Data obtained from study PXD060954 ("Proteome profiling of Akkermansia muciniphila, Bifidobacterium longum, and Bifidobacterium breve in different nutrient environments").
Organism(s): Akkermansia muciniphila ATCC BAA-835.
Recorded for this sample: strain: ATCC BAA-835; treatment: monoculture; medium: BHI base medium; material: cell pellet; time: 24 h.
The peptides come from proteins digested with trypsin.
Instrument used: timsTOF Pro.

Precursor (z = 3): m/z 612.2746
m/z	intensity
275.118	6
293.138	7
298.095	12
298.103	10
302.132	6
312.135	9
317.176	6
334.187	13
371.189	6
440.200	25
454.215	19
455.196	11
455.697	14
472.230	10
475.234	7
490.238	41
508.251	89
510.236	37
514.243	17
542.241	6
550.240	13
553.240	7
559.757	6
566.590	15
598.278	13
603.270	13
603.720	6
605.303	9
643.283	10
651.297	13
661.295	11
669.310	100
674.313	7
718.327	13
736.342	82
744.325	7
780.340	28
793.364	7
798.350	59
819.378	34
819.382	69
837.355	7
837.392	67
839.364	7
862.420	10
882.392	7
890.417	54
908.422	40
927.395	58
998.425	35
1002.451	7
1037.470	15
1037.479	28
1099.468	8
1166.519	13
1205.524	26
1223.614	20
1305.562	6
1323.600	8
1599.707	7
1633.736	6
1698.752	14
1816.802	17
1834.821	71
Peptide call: HPVSSPMTAEEGTAFHH, 99%
Modified residues: none | Calculated mass: 1833.8104 Da | Precursor error: -4.6 ppm | Explained intensity: 74% | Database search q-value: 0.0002
Identified fragments: [(293.138, "y2"), (440.200, "y3"), (669.310, "y6"), (798.350, "y7"), (927.395, "y8"), (998.425, "y9"), (1099.468, "y10"), (550.240, "y10++"), (566.590, "y16+++"), (334.187, "b3"), (508.251, "b5"), (605.303, "b6"), (736.342, "b7"), (837.392, "b8"), (908.422, "b9"), (1037.470, "b10"), (1166.519, "b11"), (651.297, "y6-H2O"), (780.340, "y7-H2O"), (455.196, "y8-H2O++"), (490.238, "b5-H2O"), (718.327, "b7-H2O"), (819.382, "b8-H2O"), (890.417, "b9-H2O"), (510.236, "b10-H2O++"), (1205.524, "b12-H2O"), (603.270, "b12-H2O++"), (1834.821, "precursor"), (302.132, "int. TAE"), (371.189, "int. PVSS")]